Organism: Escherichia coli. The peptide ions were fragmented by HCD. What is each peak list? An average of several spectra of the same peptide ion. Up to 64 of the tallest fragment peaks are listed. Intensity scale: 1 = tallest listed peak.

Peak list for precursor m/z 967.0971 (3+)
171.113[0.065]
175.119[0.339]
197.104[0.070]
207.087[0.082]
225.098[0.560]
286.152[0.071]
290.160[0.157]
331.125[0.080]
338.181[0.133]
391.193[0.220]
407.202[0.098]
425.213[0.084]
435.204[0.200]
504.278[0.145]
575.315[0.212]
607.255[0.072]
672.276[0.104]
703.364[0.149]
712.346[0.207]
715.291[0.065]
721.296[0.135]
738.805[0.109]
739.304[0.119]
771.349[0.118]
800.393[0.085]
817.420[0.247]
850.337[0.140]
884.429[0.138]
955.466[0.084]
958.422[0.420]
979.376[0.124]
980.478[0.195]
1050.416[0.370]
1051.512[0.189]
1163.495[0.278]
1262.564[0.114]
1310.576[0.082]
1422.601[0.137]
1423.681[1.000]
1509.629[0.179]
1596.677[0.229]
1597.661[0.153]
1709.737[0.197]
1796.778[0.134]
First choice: LQGYC[Carbamidomethyl]STRHSLSSC[Carbamidomethyl]VIAEENGDMER
Probability: 98%
PTMs: carbamidomethylation on C5 and carbamidomethylation on C14 | Chemical formula: C116H187N37O44S3
Peak labels:
  958.422 y17-H2O^2+
  1050.416 y9
  175.119 y1
  1163.495 y10
  1596.677 y14
  435.204 y3
  1709.737 y15
  1509.629 y13
  1597.661 y14 iso1
  850.337 y7
  1422.601 y12
  721.296 y6
  1796.778 y16
  338.181 HSL internal
  979.376 y8
  1262.564 y11
  425.213 HSLS internal
  607.255 y5
  286.152 y2-H2O